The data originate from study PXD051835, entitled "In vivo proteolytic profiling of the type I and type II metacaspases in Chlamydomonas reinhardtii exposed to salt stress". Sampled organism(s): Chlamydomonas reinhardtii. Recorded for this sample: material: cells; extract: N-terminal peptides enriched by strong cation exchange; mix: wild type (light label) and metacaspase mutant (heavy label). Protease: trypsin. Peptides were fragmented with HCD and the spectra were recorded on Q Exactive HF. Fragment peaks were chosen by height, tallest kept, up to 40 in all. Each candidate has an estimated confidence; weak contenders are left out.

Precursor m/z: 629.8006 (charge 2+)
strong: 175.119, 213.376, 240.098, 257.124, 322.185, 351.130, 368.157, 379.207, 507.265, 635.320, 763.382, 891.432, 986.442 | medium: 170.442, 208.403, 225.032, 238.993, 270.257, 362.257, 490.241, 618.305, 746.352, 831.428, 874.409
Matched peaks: y1 = 175.119; y2 = 322.185; y3 = 379.207; y4 = 507.265; y5 = 635.320; y6 = 763.382; y7 = 891.432; b2 = 240.098; b3 = 368.157; y4-NH3 = 490.241; y5-NH3 = 618.305; y6-NH3 = 746.352; y7-NH3 = 874.409; b3-NH3 = 351.130; internal QQ = 257.124
Top candidate: [Gln->pyro-Glu]-QQQQQQQGFR - 0.99
PTMs: cyclisation to pyroglutamate on the N-terminus
Elemental formula: C52H79N19O18
Calculated mass: 1257.5850 Da
Intensity explained: 72%
Observed mass: 1257.587 Da
Order not fixed by the main ion series: Q1-Q2